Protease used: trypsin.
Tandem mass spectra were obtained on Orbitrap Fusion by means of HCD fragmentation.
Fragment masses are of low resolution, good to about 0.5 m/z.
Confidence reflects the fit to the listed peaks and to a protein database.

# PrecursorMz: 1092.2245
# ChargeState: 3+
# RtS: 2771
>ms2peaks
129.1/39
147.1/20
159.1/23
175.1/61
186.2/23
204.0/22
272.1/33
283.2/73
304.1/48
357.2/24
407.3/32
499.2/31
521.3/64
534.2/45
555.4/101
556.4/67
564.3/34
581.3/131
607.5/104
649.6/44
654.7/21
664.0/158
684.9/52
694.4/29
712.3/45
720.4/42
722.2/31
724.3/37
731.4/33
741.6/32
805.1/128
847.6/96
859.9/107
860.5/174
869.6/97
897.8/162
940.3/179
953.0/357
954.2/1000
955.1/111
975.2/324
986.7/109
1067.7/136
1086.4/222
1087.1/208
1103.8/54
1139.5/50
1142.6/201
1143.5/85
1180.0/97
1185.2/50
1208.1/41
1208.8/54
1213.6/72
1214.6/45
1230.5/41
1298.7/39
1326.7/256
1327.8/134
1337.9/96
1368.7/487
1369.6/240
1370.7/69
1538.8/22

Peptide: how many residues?
The peptide is 28 residues long.

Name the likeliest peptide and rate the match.
RIHNPLEHSELPGKQGLPEPEPVWTEER
Probability correct: 99%
Runners-up: none close

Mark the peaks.
129.1 (a1) | 159.1 (imm W) | 175.1 (y1) | 304.1 (y2) | 407.3 (b3) | 499.2 (b8^2) | 521.3 (b4) | 534.2 (y4) | 607.5 (b10^2) | 664.0 (b11^2) | 684.9 (y11^2) | 720.4 (y5) | 731.4 (b6) | 805.1 (b14^2) | 859.9 (b15-18^2) | 860.5 (b7) | 897.8 (b16^2) | 954.2 (b17^2) | 975.2 (y17^2) | 1086.4 (prec-18^3) | 1087.1 (y19-18^2) | 1139.5 (y20^2) | 1142.6 (y9) | 1143.5 (y9+i) | 1180.0 (b21^2) | 1208.1 (y21^2) | 1213.6 (b10) | 1214.6 (b10+i) | 1298.7 (a11) | 1326.7 (b11) | 1327.8 (b11+i) | 1368.7 (y11) | 1369.6 (y11+i) | 1538.8 (y13)

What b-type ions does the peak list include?
b3, b4, b6, b7, b8, b10, b11, b14, b16, b17 and b21.

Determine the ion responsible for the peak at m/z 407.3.
m/z 407.3 corresponds to b3, i.e. the first 3 residues (RIH), charge 1+.

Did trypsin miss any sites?
2 found, after R1 and K14.

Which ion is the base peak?
The peak at m/z 954.2 is b17^2: the first 17 residues (RIHNPLEHSELPGKQGL), charge 2+.